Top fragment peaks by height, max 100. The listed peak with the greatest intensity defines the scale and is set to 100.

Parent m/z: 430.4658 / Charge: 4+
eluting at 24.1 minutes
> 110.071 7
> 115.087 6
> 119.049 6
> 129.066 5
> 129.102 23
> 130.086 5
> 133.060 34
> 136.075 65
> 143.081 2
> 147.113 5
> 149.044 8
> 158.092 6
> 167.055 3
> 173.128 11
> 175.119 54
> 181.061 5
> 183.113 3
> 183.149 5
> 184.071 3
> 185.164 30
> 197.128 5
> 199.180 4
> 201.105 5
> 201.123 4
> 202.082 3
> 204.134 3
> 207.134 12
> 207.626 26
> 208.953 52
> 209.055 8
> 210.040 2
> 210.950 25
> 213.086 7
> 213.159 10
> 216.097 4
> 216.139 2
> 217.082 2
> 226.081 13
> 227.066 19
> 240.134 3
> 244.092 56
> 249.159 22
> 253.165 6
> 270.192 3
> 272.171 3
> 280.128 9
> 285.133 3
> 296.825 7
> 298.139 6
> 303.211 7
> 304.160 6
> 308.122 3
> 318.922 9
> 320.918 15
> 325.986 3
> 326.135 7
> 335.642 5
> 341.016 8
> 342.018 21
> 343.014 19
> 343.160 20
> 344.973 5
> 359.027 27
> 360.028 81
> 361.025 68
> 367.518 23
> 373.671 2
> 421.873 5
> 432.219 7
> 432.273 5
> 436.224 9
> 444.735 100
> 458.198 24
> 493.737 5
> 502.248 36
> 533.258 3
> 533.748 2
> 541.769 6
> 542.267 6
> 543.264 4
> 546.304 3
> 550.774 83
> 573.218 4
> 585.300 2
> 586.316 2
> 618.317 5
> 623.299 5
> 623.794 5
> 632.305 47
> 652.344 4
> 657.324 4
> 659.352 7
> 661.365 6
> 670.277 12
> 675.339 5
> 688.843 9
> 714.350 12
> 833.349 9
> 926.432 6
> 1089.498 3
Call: DQVIYPDGREDQKR, very high, 99%
Modified residues: none
Chemical formula: C72H115N23O26
Theoretical neutral mass: 1717.8384 Da
Precursor error: -2.5 ppm
Share of listed intensity explained: 52%
Fragment annotation: y1 175.119, y2 303.211, y3^2 216.139, y5 675.339, y7^2 444.735, y7^3 296.825, y8^2 502.248, y9^2 550.774, y9^3 367.518, y10^2 632.305, y10^3 421.873, y11^2 688.843, b2 244.092, b3 343.160, y1-NH3 158.092, y3-NH3^2 207.626, y5-H2O 657.324, y7-NH3^2 436.224, y8-NH3^2 493.737, y9-H2O^2 541.769, y10-H2O^2 623.299, y10-NH3^2 623.794, b2-H2O 226.081, b2-NH3 227.066, b3-NH3 326.135, a2 216.097, int. VI-CO 185.164, int. PD 213.086, int. VI 213.159, int. DGRE 458.198, int. PDGRED 670.277, imm(Y) 136.075, y9-H2O^2 isotope 542.267

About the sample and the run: Derived from Homo sapiens. The enzyme used for digestion was trypsin. MS/MS fragmentation: HCD.